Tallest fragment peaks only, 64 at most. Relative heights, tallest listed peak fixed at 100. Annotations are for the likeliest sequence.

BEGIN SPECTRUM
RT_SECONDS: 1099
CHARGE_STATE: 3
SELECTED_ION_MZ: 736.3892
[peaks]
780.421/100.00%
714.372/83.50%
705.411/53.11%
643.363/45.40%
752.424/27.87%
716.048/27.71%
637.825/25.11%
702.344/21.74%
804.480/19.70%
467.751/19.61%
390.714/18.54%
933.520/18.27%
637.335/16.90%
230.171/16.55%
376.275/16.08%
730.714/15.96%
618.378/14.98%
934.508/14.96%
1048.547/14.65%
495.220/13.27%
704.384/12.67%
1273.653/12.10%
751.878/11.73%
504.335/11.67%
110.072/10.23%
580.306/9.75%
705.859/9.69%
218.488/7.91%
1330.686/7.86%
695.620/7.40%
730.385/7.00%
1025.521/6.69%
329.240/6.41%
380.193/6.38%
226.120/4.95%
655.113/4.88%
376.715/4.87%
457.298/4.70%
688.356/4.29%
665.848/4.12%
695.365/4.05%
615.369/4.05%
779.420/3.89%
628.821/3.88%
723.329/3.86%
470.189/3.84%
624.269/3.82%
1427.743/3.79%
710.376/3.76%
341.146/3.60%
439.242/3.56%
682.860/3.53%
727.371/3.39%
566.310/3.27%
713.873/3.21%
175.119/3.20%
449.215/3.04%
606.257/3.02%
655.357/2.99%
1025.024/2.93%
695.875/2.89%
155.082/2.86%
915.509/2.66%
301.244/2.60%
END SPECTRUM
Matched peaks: 110.072 Imm-H, 155.082 internal PG, 226.120 internal PQ, 230.171 tag ion, 301.244 a1, 329.240 b1, 341.146 internal PQD, 376.275 y1, 380.193 internal PGPQ, 390.714 b5++, 439.242 b6++, 457.298 b2, 467.751 b7++, 470.189 internal PQDE, 495.220 internal PGPQD, 504.335 y2, 580.306 b9++, 615.369 a4, 618.378 y3, 628.821 b10-H2O++, 637.335 y9++, 637.825 b10++, 643.363 b4, 665.848 y10++, 702.344 b11++, 705.411 y4, 705.859 y11-NH3++, 714.372 y11++, 730.385 precursor-H2O+++, 730.714 precursor-NH3+++, 751.878 b12++, 752.424 a5, 780.421 b5, 804.480 y5, 915.509 y6-H2O, 933.520 y6, 1048.547 y7, 1273.653 y9, 1330.686 y10, 1427.743 y11
Peptide: (+229.16)-VQGEHPGPQDEVSNQK(+229.16), probability 99%
Mods: a TMT 6/10/11-plex tag on the N-terminus and a TMT 6/10/11-plex tag on K16 | Calculated monoisotopic mass: 2206.1384 Da | Precursor error: +3.3 ppm | Matched intensity: 83% | Bond coverage: 13 of 15 | Measured neutral mass: 2206.146 Da

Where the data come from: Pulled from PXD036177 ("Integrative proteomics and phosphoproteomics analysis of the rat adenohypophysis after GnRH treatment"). The biological source of the sample is Rattus norvegicus. The protease here was trypsin. Fragmentation was carried out by HCD, with Q Exactive HF as the instrument.